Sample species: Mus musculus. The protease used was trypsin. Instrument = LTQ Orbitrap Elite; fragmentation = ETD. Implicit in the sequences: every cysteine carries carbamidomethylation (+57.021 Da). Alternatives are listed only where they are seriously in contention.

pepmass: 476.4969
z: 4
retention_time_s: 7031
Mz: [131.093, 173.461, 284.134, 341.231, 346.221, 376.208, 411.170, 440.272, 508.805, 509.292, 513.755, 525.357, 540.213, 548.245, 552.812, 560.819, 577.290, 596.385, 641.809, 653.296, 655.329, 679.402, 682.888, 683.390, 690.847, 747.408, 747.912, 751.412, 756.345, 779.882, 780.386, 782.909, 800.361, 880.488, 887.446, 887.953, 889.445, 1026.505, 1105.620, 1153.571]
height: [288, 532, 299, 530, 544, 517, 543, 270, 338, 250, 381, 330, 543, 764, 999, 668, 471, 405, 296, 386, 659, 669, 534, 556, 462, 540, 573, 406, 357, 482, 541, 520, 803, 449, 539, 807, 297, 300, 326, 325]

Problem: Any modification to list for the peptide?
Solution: No, none.

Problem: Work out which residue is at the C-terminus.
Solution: Lysine (K)

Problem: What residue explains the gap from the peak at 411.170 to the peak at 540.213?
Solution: The gap is 129.043, which matches glutamate (E), residue mass 129.043.

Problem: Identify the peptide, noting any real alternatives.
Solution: {"FMDELFKPQELYSKK": "99%"}

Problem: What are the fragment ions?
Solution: 131.093 is z1; 346.221 is z3; 509.292 is z4; 751.412 is z6; 376.208 is z6 2+; 552.812 is z9 2+; 682.888 is z11 2+; 747.408 is z12 2+; 411.170 is c3; 540.213 is c4; 653.296 is c5; 800.361 is c6; 1153.571 is c9; 577.290 is c9 2+; 641.809 is c10 2+; 779.882 is c12 2+; 887.446 is c14 2+; 1105.620 is z9+H; 683.390 is z11 2+ iso1; 747.912 is z12 2+ iso1; 780.386 is c12 2+ iso1; 887.953 is c14 2+ iso1

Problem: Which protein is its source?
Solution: Protein OSCP1 (Oscp1, Q8BHW2), residues 51 to 65.

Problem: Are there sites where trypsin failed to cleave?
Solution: 1, C-terminal to K14.

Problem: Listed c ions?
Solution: c3, c4, c5, c6, c9, c10, c12 and c14.